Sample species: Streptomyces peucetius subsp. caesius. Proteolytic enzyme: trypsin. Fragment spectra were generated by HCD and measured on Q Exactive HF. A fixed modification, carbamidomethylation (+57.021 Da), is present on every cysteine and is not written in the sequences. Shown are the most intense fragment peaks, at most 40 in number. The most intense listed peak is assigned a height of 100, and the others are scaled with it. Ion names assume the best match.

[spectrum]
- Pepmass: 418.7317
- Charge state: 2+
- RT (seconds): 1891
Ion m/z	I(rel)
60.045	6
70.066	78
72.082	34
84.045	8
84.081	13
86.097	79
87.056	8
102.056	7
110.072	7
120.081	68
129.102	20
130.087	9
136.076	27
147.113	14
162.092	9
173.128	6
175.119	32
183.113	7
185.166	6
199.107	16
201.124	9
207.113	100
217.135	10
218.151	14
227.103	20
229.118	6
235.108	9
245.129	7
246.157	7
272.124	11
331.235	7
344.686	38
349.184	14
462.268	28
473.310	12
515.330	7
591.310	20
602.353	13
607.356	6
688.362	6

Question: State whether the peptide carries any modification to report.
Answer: None.

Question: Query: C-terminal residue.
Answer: K, that is, lysine.

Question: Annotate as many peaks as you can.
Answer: y1 +K = 147.113; y2 +A = 218.151; y3 +L = 331.235; y5 +AA = 473.310; y6 +E = 602.353; b2 +SF = 235.108; y1-H2O = 129.102; y1-NH3 = 130.087; y2-NH3 = 201.124; a1 = 60.045; a2 = 207.113; internal EAA = 272.124; imm E-H2O = 84.045; imm K-NH3 = 84.081; imm L/I = 86.097; imm E = 102.056; imm F = 120.081

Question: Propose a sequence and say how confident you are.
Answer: SFEAALAK
Match confidence: 0.99

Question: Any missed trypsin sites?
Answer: It has none.